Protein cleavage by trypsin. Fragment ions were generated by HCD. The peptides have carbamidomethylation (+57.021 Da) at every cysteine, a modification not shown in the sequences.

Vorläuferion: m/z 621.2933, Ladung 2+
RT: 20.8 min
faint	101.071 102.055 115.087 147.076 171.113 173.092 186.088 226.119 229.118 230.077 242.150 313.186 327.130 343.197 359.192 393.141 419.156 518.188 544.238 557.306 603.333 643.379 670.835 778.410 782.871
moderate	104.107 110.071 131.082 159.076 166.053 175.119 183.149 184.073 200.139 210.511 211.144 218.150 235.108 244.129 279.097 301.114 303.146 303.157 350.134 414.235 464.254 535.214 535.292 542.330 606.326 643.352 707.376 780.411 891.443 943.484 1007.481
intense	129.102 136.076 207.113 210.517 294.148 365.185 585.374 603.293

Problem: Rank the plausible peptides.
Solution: AYDNATAAVAKM(ox) (99%)

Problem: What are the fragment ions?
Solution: 102.06 -> y1-CH4SO, 136.08 -> imm. Y, 166.05 -> y1, 207.11 -> a2, 226.12 -> internal ATA-H2O, 235.11 -> b2, 242.15 -> internal AAV, 244.13 -> internal ATA, 294.15 -> y2, 301.11 -> internal DNA, 313.19 -> internal AAVA, 343.20 -> internal TAAV, 350.13 -> b3, 365.19 -> y3, 393.14 -> internal YDN, 464.25 -> y4, 518.19 -> b5-NH3, 535.21 -> b5, 535.29 -> y5, 542.33 -> y6-CH4SO, 606.33 -> y6, 643.38 -> y7-CH4SO, 707.38 -> y7, 778.41 -> y8, 943.48 -> y10-CH4SO, 1007.48 -> y10